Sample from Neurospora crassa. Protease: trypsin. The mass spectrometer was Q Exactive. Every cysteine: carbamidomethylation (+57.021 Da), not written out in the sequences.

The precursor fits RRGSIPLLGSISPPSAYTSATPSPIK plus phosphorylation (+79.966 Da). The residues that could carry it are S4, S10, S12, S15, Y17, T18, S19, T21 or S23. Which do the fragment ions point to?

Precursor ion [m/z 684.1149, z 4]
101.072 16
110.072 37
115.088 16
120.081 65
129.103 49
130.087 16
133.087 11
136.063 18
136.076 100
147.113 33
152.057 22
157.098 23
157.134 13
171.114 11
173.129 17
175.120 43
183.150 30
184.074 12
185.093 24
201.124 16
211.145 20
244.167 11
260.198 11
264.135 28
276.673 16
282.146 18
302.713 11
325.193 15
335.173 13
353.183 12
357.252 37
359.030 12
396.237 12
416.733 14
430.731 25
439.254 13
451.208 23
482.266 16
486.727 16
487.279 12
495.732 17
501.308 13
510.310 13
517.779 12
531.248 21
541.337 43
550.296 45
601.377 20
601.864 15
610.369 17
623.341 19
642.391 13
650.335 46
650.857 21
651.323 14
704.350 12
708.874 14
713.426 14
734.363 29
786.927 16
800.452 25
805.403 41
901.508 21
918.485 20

Modified at S4: RRGS[Phospho]IPLLGSISPPSAYTSATPSPIK. Modification at S4 explains b7(2+) at 430.731 and b8(2+) at 487.279; modification at S10 does not. The signal assigned to b7(2+) at 430.731 and b8(2+) at 487.279 is compatible with S4 and not with S12. Fits S4, not S15: b7(2+) at 430.731, b8(2+) at 487.279 and y14(2+) at 708.874.

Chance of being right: 0.99
Annotated peaks: 129.10 = y1-H2O; 130.09 = y1-NH3; 136.08 = imm. Y; 147.11 = y1; 260.20 = y2; 264.14 = int(SPP-H2O); 276.67 = b5-H3PO4(2+); 282.15 = int(SPP); 325.19 = b6-H3PO4(2+); 353.18 = int(PPSA); 357.25 = y3; 430.73 = b7(2+); 439.25 = b4-H3PO4; 487.28 = b8(2+); 510.31 = b10-H3PO4(2+); 541.34 = y5; 550.30 = b10-H2O(2+); 610.37 = b12-H3PO4(2+); 642.39 = y6; 650.86 = b12-NH3(2+); 708.87 = y14(2+); 713.43 = y7; 800.45 = y8; 901.51 = y9